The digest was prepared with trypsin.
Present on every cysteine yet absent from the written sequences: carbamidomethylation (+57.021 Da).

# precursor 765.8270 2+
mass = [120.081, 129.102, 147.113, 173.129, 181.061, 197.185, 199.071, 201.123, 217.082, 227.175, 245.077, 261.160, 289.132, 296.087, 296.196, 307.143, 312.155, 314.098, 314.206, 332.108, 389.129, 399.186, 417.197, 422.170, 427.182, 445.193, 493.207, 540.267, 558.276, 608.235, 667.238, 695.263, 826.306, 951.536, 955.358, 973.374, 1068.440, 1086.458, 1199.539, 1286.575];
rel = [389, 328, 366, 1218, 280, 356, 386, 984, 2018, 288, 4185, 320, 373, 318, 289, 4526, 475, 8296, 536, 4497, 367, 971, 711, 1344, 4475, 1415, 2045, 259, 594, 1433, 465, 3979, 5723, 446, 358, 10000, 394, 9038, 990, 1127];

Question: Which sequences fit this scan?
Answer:
1. DESILFMSDADCK: very strong

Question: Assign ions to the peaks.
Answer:
mz,ion
147.113,y1
307.143,y2
422.170,y3
493.207,y4
608.235,y5
695.263,y6
826.306,y7
973.374,y8
1086.458,y9
1199.539,y10
1286.575,y11
245.077,b2
332.108,b3
445.193,b4
558.276,b5
129.102,y1-H2O
289.132,y2-H2O
955.358,y8-H2O
1068.440,y9-H2O
314.098,b3-H2O
427.182,b4-H2O
540.267,b5-H2O
217.082,a2
417.197,a4
173.129,internal-SI-CO
201.123,internal-SI
227.175,internal-IL
261.160,internal-LF
296.196,internal-SIL-H2O
314.206,internal-SIL
389.129,internal-SDAD
120.081,immonium F

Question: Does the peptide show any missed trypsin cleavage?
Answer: The peptide contains none.

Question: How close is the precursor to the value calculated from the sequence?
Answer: Theoretical m/z 765.8262; mass error +1.1 ppm.

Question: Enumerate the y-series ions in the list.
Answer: y1, y2, y3, y4, y5, y6, y7, y8, y9, y10 and y11.